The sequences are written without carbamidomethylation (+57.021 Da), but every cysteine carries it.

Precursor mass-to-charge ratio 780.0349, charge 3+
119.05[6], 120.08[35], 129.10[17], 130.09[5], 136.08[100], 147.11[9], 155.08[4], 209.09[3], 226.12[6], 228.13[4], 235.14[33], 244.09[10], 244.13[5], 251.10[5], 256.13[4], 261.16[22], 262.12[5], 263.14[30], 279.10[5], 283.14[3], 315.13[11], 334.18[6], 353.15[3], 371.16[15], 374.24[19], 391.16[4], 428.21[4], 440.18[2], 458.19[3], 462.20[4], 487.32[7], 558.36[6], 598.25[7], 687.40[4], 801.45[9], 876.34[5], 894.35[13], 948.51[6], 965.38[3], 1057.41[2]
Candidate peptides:
#1 VYAPGTDSGTYDYFNEAILNK	very high
PTMs: none
Chemical formula: C106H152N24O36
Monoisotopic mass: 2337.0801 Da
Intensity explained: 89%
Source protein: Protein SphX (sphX, P39665)
Measured neutral mass: 2337.083 Da
Residues the ladder does not order: V1-Y2, P4-Y13
Assignments: 120.08 is imm F, 129.10 is y1-H2O, 130.09 is y1-NH3, 136.08 is imm Y, 147.11 is y1, 155.08 is int PG, 226.12 is int APG, 228.13 is int LN, 235.14 is a2, 244.09 is int NE, 244.13 is y2-NH3, 251.10 is int YD-CO, 256.13 is int PGT, 261.16 is y2, 262.12 is int FN, 263.14 is b2, 279.10 is int YD, 315.13 is int NEA, 334.18 is b3, 371.16 is int PGTD, 374.24 is y3, 391.16 is int FNE, 428.21 is int NEAI, 458.19 is int PGTDS, 462.20 is int FNEA, 487.32 is y4, 558.36 is y5, 687.40 is y6, 801.45 is y7, 948.51 is y8

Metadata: The sample was taken from Synechococcus elongatus PCC 7942 = FACHB-805. Isolated thylakoid membranes digested in-solution with trypsin (Rapigest, ammonium bicarbonate), C18 StageTip desalting; nanoLC-MS/MS on a Q Exactive in data-dependent top-10 mode; label-free quantification in Progenesis QI. Recorded for this sample: strain: PCC 7942; material: isolated thylakoid membranes; genotype: wild type; medium: BG11; treatment: growth light (40 µmol photons m-2 s-1); time: 14 days. Enzymatic digestion was performed using trypsin. The mass spectrometer was Q Exactive.